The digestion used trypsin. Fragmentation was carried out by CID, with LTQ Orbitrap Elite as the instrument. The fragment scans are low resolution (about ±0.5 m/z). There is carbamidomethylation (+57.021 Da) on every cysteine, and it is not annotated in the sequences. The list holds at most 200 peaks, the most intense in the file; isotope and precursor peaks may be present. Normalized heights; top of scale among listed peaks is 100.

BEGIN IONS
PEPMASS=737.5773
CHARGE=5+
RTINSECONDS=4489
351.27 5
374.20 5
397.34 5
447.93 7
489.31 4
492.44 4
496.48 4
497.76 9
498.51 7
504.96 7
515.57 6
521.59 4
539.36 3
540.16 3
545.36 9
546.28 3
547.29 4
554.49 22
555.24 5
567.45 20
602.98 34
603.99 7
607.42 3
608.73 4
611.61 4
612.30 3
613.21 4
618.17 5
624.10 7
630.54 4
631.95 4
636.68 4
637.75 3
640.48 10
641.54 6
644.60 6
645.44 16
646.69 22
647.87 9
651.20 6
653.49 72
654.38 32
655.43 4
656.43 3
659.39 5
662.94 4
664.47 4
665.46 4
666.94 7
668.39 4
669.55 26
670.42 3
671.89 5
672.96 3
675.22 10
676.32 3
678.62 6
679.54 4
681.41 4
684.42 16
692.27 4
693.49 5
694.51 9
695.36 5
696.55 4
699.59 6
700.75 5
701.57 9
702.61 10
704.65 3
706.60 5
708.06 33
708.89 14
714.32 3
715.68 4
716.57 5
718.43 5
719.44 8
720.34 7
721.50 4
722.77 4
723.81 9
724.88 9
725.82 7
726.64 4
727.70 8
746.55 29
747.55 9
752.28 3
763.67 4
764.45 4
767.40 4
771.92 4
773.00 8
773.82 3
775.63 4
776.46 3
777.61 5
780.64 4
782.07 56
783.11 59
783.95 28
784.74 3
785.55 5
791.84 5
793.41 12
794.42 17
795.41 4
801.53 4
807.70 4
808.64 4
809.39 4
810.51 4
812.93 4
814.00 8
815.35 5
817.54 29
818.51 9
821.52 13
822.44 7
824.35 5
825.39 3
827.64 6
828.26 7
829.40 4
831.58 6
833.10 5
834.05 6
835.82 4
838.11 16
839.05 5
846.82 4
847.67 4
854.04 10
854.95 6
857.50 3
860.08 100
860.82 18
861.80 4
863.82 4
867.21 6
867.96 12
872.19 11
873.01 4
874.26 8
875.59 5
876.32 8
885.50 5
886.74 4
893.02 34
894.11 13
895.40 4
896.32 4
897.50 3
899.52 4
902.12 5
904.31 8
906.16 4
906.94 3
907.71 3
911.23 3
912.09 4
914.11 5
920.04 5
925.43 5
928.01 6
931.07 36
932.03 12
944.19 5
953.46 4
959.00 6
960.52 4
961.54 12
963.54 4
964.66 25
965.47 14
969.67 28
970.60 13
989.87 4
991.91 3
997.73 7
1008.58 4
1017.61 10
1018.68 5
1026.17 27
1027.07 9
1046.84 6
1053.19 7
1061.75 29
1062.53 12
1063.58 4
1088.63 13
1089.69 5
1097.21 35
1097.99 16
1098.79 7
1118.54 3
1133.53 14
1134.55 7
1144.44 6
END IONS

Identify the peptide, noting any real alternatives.
AKHPLFVTNVDDTRLDDIAAWTYRAPVEDQAR
Match probability: 0.99

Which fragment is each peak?
374.20 = y3, 547.29 = b5, 554.49 = b10²⁺, 653.49 = y11²⁺, 669.55 = b12²⁺, 694.51 = b6, 695.36 = b6+i, 708.06 = b19³⁺, 746.55 = y12²⁺, 782.07 = y13²⁺, 783.11 = y20³⁺, 793.41 = b7, 817.54 = y14²⁺, 860.08 = y22³⁺, 893.02 = y23³⁺, 931.07 = y24³⁺, 964.66 = y25³⁺, 969.67 = b17²⁺, 1008.58 = b9, 1026.17 = b18²⁺, 1061.75 = b19²⁺, 1097.21 = b20²⁺

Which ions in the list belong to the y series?
y3, y11, y12, y13, y14, y20, y22, y23, y24 and y25.

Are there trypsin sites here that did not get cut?
3; cleavage was missed after K2, R14 and R24.

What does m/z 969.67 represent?
Peak at m/z 969.67, assigned b17²⁺: the first 17 residues (AKHPLFVTNVDDTRLDD), charge 2+.